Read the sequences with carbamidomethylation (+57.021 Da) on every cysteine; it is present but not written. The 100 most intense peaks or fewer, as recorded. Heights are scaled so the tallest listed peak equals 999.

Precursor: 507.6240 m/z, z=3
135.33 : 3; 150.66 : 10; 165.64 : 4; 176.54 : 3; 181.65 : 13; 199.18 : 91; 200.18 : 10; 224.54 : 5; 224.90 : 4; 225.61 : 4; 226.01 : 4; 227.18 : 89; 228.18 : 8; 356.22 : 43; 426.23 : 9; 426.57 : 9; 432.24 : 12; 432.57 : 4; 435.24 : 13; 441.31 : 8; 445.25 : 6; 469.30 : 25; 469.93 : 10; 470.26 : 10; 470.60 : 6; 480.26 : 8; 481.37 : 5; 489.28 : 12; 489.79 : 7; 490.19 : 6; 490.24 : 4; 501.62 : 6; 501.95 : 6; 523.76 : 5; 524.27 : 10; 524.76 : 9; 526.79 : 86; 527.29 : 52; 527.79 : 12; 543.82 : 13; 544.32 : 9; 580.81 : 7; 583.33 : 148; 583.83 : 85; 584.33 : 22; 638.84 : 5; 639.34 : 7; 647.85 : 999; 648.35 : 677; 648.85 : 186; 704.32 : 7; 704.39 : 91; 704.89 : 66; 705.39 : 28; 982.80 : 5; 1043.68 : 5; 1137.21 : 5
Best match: ILEIYNALRPYR
Posterior probability: 90%
Modifications: none | Chemical formula: C71H113N19O18 | Calculated mass: 1519.8511 Da | Intensity explained: 95% | Bonds covered: 6 of 11 | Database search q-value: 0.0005 | Precursor neutral mass: 1519.850 Da
Assignments:
199.18  a2
200.18  a2 13C
227.18  b2
228.18  b2 13C
356.22  b3
432.24  y10 3+
432.57  y10 3+ 13C
435.24  y3
441.31  a4
445.25  y7 2+
469.30  b4
469.93  y11 3+
470.26  y11 3+ 13C
470.60  y11 3+ 13C2
501.62  parent-H2O 3+
501.95  parent-H2O 3+ 13C
526.79  y8 2+
527.29  y8 2+ 13C
527.79  y8 2+ 13C2
543.82  b9 2+
544.32  b9 2+ 13C
583.33  y9 2+
583.83  y9 2+ 13C
584.33  y9 2+ 13C2
638.84  y10-H2O 2+
639.34  y10-H2O 2+ 13C
647.85  y10 2+
648.35  y10 2+ 13C
648.85  y10 2+ 13C2
704.39  y11 2+
704.89  y11 2+ 13C
705.39  y11 2+ 13C2

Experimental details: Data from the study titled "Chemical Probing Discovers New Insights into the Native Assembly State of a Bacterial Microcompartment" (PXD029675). Species: Salmonella enterica subsp. enterica serovar Typhimurium str. LT2. Experimental condition: strain: LT2; treatment: DSSO cross-linker. Proteins were subjected to digestion with trypsin. Acquired on Orbitrap Fusion Lumos with CID.